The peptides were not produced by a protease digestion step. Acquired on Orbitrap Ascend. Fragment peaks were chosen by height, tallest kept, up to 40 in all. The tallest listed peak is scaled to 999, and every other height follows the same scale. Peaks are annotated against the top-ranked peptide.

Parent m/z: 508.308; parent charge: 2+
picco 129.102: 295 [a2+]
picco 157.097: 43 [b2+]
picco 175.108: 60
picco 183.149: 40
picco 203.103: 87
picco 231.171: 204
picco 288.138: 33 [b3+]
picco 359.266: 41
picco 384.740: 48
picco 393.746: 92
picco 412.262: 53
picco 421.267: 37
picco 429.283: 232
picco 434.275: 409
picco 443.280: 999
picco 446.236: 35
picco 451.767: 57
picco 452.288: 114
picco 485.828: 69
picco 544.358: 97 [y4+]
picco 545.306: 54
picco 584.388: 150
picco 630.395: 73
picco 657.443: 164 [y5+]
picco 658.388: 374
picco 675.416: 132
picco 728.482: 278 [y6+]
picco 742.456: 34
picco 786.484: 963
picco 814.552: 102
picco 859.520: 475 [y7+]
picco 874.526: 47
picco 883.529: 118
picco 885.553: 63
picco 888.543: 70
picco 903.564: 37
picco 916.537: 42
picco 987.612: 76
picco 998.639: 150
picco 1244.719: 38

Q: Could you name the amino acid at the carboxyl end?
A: L/I (leucine or isoleucine).

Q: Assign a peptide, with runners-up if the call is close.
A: GVMALQRKL (99%)

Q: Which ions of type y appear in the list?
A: y4, y5, y6 and y7.